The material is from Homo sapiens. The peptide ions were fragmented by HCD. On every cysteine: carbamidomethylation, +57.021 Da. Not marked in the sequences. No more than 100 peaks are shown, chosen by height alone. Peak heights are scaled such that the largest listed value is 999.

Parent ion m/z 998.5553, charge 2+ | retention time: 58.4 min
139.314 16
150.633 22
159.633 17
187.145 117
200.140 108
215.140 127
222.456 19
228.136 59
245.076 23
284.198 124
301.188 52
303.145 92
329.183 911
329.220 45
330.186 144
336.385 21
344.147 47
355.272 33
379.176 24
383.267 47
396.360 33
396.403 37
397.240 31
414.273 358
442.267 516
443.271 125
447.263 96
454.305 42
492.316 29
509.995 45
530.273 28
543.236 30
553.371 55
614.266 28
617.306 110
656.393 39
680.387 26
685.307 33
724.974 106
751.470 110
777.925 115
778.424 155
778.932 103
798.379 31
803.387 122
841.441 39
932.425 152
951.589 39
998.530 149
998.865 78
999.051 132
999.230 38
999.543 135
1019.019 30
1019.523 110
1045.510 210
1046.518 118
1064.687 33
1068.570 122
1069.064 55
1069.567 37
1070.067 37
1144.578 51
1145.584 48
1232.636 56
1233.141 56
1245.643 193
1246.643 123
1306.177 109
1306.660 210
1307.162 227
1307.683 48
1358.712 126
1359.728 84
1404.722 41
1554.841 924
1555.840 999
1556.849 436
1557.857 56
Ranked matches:
#1 TLNIPVLTVIEWSQVHF, probability 0.99
Mods: none; Monoisotopic mass: 1995.0829 Da; Error: +6.6 ppm; Intensity explained: 70%; Taxon: Homo sapiens; Order not fixed by the main ion series: T1-L2, P5-V6, Q14-V15, H16-F17
Peak assignments: a2 at 187.145 | int. LN-CO at 200.140 | b2 at 215.140 | int. LN at 228.136 | a3 at 301.188 | y2 at 303.145 | b3 at 329.183 | b3 13C at 330.186 | a4 at 414.273 | b4 at 442.267 | b4 13C at 443.271 | y4 at 530.273 | y5 at 617.306 | b7 at 751.470 | y13(2+) at 777.925 | y13(2+) 13C at 778.424 | y13(2+) 13C2 at 778.932 | y6 at 803.387 | y7 at 932.425 | b9 at 951.589 | y8 at 1045.510 | y8 13C at 1046.518 | b10 at 1064.687 | y9 at 1144.578 | y9 13C at 1145.584 | y10 at 1245.643 | y10 13C at 1246.643 | y11 at 1358.712 | y13 at 1554.841 | y13 13C at 1555.840 | y13 13C2 at 1556.849 | y13 13C3 at 1557.857